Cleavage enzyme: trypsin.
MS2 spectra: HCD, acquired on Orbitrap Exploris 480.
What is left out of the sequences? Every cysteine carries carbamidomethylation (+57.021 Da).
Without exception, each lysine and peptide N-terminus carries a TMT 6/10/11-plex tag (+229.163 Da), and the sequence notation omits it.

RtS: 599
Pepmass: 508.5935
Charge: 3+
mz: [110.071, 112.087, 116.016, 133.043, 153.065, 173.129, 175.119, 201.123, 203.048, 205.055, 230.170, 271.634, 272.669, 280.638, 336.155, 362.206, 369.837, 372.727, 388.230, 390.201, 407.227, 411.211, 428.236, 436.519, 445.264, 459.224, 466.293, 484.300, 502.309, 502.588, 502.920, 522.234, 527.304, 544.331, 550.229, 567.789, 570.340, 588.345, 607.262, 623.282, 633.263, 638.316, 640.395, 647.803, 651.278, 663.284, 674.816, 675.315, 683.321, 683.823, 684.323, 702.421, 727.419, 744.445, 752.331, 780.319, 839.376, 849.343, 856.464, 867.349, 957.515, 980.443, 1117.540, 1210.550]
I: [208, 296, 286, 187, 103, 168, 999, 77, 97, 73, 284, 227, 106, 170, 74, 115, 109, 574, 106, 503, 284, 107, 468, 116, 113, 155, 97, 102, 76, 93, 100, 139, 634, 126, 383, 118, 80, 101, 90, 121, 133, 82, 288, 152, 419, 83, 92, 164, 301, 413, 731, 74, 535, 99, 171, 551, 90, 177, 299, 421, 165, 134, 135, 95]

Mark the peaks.
175.12 y1 +R; 445.26 y3 +NR; 544.33 y4 +V; 272.67 y4++; 744.45 y6 +SL; 372.73 y6++; 567.79 y9++ +CTE; 390.20 b1 +C; 550.23 b2 +C; 651.28 b3 +T; 780.32 b4 +E; 867.35 b5 +S; 980.44 b6 +L; 428.24 y3-NH3; 527.30 y4-NH3; 640.40 y5-NH3; 727.42 y6-NH3; 856.46 y7-NH3; 957.52 y8-NH3; 1117.54 y9-NH3; 633.26 b3-H2O; 849.34 b5-H2O; 362.21 a1; 522.23 a2; 623.28 a3; 752.33 a4; 502.59 prec-H2O+++; 502.92 prec-NH3+++; 173.13 int SL-CO; 201.12 int SL; 112.09 Imm-R-NH3; 133.04 Imm-C(cam); 230.17 whole tag

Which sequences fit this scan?
#1 CCTESLVNRR - 99%

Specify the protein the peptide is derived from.
Albumin (ALB, P02768), residues 500 to 509; the same sequence is also encoded elsewhere (other genes: 1).

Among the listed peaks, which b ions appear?
b1, b2, b3, b4, b5 and b6.